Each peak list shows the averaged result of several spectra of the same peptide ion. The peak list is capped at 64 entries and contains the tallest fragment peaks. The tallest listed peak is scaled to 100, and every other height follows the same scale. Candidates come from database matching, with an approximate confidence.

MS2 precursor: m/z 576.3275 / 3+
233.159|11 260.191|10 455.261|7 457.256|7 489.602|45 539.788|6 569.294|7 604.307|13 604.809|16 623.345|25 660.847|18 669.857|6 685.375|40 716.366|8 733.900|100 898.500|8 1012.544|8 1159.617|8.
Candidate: FLPPLFNFKPHELK (high, 99%)
PTMs: none
Formula: C87H127N19O18
Matched intensity: 90%
Identified fragments: y2 = 260.191; y5 = 623.345; y7 = 898.500; y8 = 1012.544; y9 = 1159.617; y11^2 = 685.375; y11^3 = 457.256; y12^2 = 733.900; y12^3 = 489.602; b4 = 455.261; b11^2 = 669.857; b11-H2O^2 = 660.847; a2 = 233.159; int(PPLFN) = 569.294; int(PPLFNF) = 716.366

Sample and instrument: Sample species: Zea mays. Fragmentation | CID.